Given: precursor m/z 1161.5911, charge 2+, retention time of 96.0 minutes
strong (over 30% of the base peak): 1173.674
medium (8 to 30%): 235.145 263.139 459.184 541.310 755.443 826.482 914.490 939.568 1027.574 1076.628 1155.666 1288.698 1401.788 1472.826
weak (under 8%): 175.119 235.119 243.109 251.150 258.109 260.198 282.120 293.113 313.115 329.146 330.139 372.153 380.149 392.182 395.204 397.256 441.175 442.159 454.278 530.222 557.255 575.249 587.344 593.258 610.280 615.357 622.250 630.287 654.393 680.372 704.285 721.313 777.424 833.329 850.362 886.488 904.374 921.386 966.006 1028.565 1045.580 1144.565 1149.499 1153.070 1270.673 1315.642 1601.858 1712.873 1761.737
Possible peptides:
#1 VYESNQEAIDPHLATISGHLK (99%)
Chemical formula: C102H160N28O34
Monoisotopic mass: 2321.1652 Da
Bond coverage: 17 of 20
Taxon: Caenorhabditis elegans
Precursor neutral mass: 2321.168 Da
Fragment matches: 260.20: y2 +LK, 397.26: y3 +H, 454.28: y4 +G, 541.31: y5 +S, 654.39: y6 +I, 755.44: y7 +T, 826.48: y8 +A, 939.57: y9 +L, 1076.63: y10 +H, 1173.67: y11 +P, 587.34: y11^2+, 1288.70: y12 +D, 1401.79: y13 +I, 1472.83: y14 +A, 1601.86: y15 +E, 966.01: y18^2+ +SNQ, 263.14: b2 +VY, 392.18: b3 +E, 593.26: b5 +SN, 721.31: b6 +Q, 850.36: b7 +E, 921.39: b8 +A, 1149.50: b10 +ID, 1155.67: y11-18, 575.25: b5-18, 704.29: b6-17, 833.33: b7-17, 904.37: b8-17, 235.15: a2, 1153.07: parent-17^2+, 235.12: internal PH, 243.11: internal NQ, 251.15: internal HL, 258.11: internal QE, 282.12: internal SGH, 293.11: internal YE, 329.15: internal QEA, 330.14: internal SNQ, 372.15: internal NQE, 380.15: internal YES, 395.20: internal ISGH, 459.18: internal ESNQ

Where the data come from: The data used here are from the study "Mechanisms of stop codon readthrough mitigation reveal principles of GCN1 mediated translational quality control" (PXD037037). Species in the dataset: Caenorhabditis elegans and Homo sapiens. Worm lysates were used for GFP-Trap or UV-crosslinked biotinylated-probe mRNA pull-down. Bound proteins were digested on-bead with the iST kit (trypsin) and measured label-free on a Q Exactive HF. Proteolysis was carried out with trypsin. Spectra were acquired by HCD fragmentation; the instrument was Q Exactive HF.